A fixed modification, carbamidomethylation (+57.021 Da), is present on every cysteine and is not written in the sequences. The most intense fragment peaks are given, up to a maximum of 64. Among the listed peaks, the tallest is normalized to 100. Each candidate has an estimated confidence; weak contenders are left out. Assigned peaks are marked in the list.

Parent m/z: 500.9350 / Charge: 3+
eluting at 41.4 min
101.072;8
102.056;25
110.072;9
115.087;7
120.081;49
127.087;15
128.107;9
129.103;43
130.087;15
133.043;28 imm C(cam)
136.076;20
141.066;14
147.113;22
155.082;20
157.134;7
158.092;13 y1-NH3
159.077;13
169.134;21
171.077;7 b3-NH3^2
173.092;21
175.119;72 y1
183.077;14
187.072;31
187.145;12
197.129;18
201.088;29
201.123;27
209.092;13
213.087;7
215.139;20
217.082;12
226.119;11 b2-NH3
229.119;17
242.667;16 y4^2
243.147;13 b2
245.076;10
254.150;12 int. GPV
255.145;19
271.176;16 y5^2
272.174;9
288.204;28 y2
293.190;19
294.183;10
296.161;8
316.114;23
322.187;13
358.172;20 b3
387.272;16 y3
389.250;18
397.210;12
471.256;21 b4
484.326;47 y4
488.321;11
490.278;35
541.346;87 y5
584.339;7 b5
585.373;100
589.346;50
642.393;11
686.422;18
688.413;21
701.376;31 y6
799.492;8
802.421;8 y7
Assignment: NKDLIDTCGPVLR (99%)
Modifications: only the fixed ones
Calculated monoisotopic mass: 1499.7766 Da
Precursor error: +4.4 ppm
Bonds covered: 11 of 12
Taxon: Phaeodactylum tricornutum
Measured neutral mass: 1499.783 Da
Probable co-eluting peptide: EALTPVTLR (2+, m/z 500.30): b2 201.088, y3 389.250, y4 488.321, y5 585.373, y6 686.422

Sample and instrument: In terms of species, the sample is from Phaeodactylum tricornutum. Experimental condition: strain: Pt1 CCMP2561; material: cells; time: 7 days. Protein digestion was performed with trypsin. The mass spectrometer used was Q Exactive HF, with HCD as the fragmentation method.